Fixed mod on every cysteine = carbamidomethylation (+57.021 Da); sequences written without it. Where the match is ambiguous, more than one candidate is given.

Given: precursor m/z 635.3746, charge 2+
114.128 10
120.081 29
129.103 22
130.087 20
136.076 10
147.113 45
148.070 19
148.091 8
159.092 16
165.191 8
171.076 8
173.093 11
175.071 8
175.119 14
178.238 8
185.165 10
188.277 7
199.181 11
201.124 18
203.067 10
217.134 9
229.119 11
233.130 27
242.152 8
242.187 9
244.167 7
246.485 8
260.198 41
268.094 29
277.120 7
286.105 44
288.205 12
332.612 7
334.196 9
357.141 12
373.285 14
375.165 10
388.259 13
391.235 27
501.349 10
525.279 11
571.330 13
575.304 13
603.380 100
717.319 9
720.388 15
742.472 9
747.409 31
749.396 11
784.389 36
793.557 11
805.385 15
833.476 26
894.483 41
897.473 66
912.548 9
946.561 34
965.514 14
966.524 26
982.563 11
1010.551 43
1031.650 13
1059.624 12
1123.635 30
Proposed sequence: [Acetyl]-MM[Oxidation]RPPIILLK 70% or [Acetyl]-M[Oxidation]MRPPIILLK 25%
Protein match: T-complex protein 1 subunit eta (cct-7, Q9TZS5)
Residues: 1-10
Protein's organism: Caenorhabditis elegans
Peak annotations (first sequence):
114.128 10 ?
120.081 29 ?
129.103 22 y1-H2O
130.087 20 y1-NH3
136.076 10 ?
147.113 45 y1
148.070 19 ?
148.091 8 ?
159.092 16 ?
165.191 8 ?
171.076 8 ?
173.093 11 ?
175.071 8 ?
175.119 14 ?
178.238 8 ?
185.165 10 ?
188.277 7 ?
199.181 11 ?
201.124 18 ?
203.067 10 ?
217.134 9 ?
229.119 11 ?
233.130 27 ?
242.152 8 ?
242.187 9 y2-H2O
244.167 7 ?
246.485 8 ?
260.198 41 y2
268.094 29 ?
277.120 7 ?
286.105 44 ?
288.205 12 ?
332.612 7 ?
334.196 9 ?
357.141 12 ?
373.285 14 y3
375.165 10 ?
388.259 13 ?
391.235 27 ?
501.349 10 ?
525.279 11 ?
571.330 13 ?
575.304 13 ?
603.380 100 precursor-CH4SO²⁺
717.319 9 ?
720.388 15 b6-CH4SO
742.472 9 ?
747.409 31 ?
749.396 11 ?
784.389 36 b6
793.557 11 y7
805.385 15 ?
833.476 26 b7-CH4SO
894.483 41 ?
897.473 66 b7
912.548 9 ?
946.561 34 b8-CH4SO
965.514 14 ?
966.524 26 ?
982.563 11 a8
1010.551 43 b8
1031.650 13 ?
1059.624 12 ?
1123.635 30 b9
Likely also present: DSTAFDMIQIK (2+, m/z 634.81): b2 203.067, y3 388.259, y6 747.409, y7 894.483, y8 965.514

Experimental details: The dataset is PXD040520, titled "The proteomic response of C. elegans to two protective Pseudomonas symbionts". Sample from Caenorhabditis elegans. Experimental condition: material: whole body; genotype: wild type; treatment: Pseudomonas lurida MYb11; time: 12 h post L4 (young adult); medium: peptone-free medium plates. The protease used was trypsin. Which instrument and fragmentation? Orbitrap Fusion Lumos and HCD.